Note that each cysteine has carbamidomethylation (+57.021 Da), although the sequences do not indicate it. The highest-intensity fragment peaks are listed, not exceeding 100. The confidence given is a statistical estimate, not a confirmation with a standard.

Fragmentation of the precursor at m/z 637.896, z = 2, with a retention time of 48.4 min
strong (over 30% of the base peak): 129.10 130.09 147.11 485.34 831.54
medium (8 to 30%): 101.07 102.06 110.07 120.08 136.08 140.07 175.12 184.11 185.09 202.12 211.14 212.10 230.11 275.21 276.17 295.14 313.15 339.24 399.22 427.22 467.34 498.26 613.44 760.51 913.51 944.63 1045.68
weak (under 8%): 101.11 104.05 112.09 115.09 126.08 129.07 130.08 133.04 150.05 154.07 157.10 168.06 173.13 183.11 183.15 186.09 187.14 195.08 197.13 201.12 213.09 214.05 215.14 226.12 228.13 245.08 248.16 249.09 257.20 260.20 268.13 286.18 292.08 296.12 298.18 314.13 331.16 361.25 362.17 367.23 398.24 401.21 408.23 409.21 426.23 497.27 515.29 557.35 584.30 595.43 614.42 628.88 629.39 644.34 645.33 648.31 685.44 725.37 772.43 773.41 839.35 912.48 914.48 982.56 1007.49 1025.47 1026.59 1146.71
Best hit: QTTLAFKPIKK (99%)
PTMs: none; Elemental formula: C60H103N15O15; Calculated monoisotopic mass: 1273.7758 Da; Cleavages seen: 9 of 10; Organism: Homo sapiens; Measured neutral mass: 1273.777 Da
Annotation: {"a1+": 101.07, "imm(K)": 101.11, "imm(F)": 120.08, "y1-H2O+": 129.10, "y1-NH3+": 130.09, "y1+": 147.11, "internal PI-CO": 183.15, "internal TL-CO": 187.14, "internal TL-H2O": 197.13, "a2+": 202.12, "internal PI": 211.14, "b2-H2O+": 212.10, "b2-NH3+": 213.09, "internal TL": 215.14, "b2+": 230.11, "y2-H2O+": 257.20, "y2+": 275.21, "internal FK": 276.17, "internal TLA": 286.18, "b3-H2O+": 313.15, "b3-NH3+": 314.13, "b3+": 331.16, "internal KPI": 339.24, "b4-H2O+": 426.23, "b4-NH3+": 427.22, "y4-H2O+": 467.34, "y4+": 485.34, "b5-H2O+": 497.27, "b5-NH3+": 498.26, "y5+": 613.44, "precursor-NH3++": 629.39, "b6-H2O+": 644.34, "b6-NH3+": 645.33, "y6+": 760.51, "b7-H2O+": 772.43, "b7-NH3+": 773.41, "y7+": 831.54, "y8+": 944.63, "b9-H2O+": 982.56, "y9+": 1045.68, "y10+": 1146.71}

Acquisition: organism=Homo sapiens. Sample conditions: material: cell line; strain: OVCAR5. Enzyme used for proteolysis: trypsin. Fragmented using HCD.